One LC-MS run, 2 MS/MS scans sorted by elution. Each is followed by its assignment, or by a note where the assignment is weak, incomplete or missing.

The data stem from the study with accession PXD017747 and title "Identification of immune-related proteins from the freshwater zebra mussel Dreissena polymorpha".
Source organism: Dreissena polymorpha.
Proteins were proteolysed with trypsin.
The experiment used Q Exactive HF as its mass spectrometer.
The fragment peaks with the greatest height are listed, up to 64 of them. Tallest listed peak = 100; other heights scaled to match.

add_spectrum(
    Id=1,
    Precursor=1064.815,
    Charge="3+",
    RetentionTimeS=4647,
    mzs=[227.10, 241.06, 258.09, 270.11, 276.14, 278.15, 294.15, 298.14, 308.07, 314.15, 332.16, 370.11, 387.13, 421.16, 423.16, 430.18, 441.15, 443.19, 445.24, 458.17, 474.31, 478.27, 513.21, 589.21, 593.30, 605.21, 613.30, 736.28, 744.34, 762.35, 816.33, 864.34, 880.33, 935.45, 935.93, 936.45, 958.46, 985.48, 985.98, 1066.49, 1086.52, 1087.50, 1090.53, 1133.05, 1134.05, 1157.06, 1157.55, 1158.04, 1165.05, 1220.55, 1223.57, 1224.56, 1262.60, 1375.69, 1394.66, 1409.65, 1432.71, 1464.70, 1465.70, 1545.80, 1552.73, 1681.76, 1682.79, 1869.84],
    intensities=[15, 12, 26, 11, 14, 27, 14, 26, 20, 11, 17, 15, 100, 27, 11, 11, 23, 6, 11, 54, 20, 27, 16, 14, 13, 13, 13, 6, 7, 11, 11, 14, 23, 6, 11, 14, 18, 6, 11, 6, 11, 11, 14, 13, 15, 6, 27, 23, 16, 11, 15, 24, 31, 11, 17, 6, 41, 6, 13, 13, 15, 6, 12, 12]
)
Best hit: none found

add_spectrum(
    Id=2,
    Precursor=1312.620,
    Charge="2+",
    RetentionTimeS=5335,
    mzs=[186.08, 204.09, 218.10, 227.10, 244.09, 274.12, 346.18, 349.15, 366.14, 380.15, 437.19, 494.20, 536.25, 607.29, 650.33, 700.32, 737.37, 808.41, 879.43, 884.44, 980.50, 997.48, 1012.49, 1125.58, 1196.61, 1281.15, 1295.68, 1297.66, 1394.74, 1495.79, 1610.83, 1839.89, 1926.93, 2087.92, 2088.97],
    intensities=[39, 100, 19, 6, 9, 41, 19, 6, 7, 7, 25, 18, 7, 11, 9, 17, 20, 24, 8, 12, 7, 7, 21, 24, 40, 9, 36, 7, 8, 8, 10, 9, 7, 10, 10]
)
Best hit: LC(cam)YVALDFEQEM(ox)KTAASSSSLEK isolated at M+1
Confidence in the match: high
Other possibilities: n/a
Annotation:
| m/z | ion |
|---|---|
| 274.12 | b2 |
| 437.19 | b3 |
| 536.25 | b4 |
| 607.29 | b5 |
| 650.33 | y6 |
| 737.37 | y7 |
| 808.41 | y8 |
| 879.43 | y9 |
| 980.50 | y10 |